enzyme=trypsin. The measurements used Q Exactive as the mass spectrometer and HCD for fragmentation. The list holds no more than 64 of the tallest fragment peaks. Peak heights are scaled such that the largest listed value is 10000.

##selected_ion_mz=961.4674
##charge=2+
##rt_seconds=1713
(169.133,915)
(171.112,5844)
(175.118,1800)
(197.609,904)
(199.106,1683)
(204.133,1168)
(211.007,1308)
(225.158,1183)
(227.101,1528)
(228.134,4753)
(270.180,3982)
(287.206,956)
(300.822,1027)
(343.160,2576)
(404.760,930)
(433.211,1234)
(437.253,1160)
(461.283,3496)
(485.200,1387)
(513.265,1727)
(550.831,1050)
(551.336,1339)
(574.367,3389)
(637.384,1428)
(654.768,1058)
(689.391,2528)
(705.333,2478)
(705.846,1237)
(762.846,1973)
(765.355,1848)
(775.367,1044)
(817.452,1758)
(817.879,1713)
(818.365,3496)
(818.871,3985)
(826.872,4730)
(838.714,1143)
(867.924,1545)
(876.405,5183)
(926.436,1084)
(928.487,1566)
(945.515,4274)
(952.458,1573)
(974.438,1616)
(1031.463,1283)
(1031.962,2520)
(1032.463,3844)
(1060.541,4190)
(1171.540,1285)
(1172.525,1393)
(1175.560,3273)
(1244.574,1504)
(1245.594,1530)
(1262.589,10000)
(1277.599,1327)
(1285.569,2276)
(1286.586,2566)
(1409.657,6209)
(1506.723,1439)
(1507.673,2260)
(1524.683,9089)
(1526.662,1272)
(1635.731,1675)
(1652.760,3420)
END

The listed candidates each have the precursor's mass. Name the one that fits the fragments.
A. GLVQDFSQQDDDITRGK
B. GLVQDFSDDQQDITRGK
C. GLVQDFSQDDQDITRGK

Option B, GLVQDFSDDQQDITRGK.

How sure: firm, 99%
Assignments:
204.133 → y2
461.283 → y4
574.367 → y5
689.391 → y6
817.452 → y7
945.515 → y8
1060.541 → y9
1175.560 → y10
1262.589 → y11
1409.657 → y12
705.333 → y12^2+
1524.683 → y13
762.846 → y13^2+
1652.760 → y14
826.872 → y14^2+
876.405 → y15^2+
171.112 → b2
270.180 → b3
513.265 → b5
928.487 → y8-17
1244.574 → y11-18
1507.673 → y13-17
1635.731 → y14-17
817.879 → y14-18^2+
818.365 → y14-17^2+
952.458 → prec-18^2+
228.134 → VQ internal
343.160 → VQD internal
818.871 → y14-17^2+ iso1